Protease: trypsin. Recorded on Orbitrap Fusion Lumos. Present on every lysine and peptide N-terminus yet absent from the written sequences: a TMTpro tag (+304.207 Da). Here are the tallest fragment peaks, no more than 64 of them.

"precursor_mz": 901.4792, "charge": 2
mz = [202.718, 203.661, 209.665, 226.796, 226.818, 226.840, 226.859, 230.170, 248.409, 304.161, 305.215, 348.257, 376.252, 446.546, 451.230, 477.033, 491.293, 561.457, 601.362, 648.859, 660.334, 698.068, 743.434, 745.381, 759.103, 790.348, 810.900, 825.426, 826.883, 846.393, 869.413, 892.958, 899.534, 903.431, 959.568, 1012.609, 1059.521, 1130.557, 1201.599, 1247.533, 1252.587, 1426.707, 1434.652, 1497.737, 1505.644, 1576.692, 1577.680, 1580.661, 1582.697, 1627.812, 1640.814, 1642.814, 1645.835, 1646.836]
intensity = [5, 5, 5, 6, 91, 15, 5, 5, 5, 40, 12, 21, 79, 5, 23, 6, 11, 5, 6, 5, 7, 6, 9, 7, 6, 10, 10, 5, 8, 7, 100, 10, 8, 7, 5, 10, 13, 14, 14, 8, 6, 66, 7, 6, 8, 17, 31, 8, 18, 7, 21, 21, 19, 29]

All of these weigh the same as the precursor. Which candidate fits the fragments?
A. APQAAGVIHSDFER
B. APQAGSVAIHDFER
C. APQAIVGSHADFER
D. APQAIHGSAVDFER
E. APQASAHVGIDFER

Best fit: A
Ion matches (b and y): 13 for A, 8 for B, 8 for C, 8 for D and 8 for E.

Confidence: 99%
Fragment annotation:
304.161 → y2
305.215 → intact tag
348.257 → a1
376.252 → b1
451.230 → y3
601.362 → b3
743.434 → b5
790.348 → y6
892.958 → precursor-NH3 2+
899.534 → b7
903.431 → y7
1012.609 → b8
1059.521 → y9
1130.557 → y10
1201.599 → y11
1426.707 → y13